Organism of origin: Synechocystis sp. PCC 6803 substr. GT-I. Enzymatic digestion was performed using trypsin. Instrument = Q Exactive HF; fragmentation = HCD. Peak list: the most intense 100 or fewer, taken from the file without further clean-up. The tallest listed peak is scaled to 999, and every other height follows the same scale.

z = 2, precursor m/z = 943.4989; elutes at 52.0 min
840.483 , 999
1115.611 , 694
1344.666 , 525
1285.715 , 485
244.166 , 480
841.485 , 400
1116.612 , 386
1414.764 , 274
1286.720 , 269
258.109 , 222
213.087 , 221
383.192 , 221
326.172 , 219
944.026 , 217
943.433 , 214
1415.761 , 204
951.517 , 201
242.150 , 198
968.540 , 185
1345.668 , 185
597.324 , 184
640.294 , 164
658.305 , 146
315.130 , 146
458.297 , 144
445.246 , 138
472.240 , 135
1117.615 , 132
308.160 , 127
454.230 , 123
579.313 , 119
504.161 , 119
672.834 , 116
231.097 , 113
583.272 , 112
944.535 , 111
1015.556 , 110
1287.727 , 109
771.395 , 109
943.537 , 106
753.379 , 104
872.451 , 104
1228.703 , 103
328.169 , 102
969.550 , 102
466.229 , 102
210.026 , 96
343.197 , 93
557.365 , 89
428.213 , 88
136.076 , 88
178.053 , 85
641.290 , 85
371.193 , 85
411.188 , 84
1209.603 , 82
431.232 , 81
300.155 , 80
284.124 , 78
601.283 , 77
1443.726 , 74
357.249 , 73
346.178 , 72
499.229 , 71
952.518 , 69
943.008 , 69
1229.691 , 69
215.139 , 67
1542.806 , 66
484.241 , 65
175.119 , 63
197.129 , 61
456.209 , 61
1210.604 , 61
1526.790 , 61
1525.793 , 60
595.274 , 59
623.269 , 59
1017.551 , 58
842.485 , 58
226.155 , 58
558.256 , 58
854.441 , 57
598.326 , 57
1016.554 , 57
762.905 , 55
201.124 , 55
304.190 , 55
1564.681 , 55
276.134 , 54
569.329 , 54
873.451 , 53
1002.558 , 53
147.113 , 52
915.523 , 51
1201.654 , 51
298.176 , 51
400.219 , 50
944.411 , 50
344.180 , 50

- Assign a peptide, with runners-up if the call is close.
  ETIQEGIFQPGEVTLPK - 0.99

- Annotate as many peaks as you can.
  - y1, 147.113
- int TI-18, 197.129
- int VT, 201.124
- b2-18, 213.087
- int TI, 215.139
- y2-18, 226.155
- b2, 231.097
- int IQ, 242.150
- y2, 244.166
- int QE, 258.109
- int FQ, 276.134
- int PGE, 284.124
- int EGI, 300.155
- int QEG, 315.130
- b3-18, 326.172
- int TIQ, 343.197
- b3, 344.180
- y3, 357.249
- int IQE, 371.193
- int PGEV, 383.192
- int IQEG, 428.213
- b4-18, 454.230
- y4, 458.297
- b4, 472.240
- int PGEVT, 484.241
- y5, 557.365
- b5-18, 583.272
- int PGEVTL, 597.324
- int PGEVTL M+1, 598.326
- b5, 601.283
- b6-18, 640.294
- b6, 658.305
- b7-18, 753.379
- y14-18(2+), 762.905
- b7, 771.395
- y8, 840.483
- y8 M+1, 841.485
- y8 M+2, 842.485
- y9-17, 951.517
- y9-17 M+1, 952.518
- y9, 968.540
- y9 M+1, 969.550
- y10, 1115.611
- y10 M+1, 1116.612
- y10 M+2, 1117.615
- y11, 1228.703
- y12, 1285.715
- y12 M+1, 1286.720
- y12 M+2, 1287.727
- y13, 1414.764
- y13 M+1, 1415.761
- y14-17, 1525.793
- y14-17 M+1, 1526.790
- y14, 1542.806

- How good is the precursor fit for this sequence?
  Since the calculated m/z is 943.4989, the error works out to 0.0 ppm.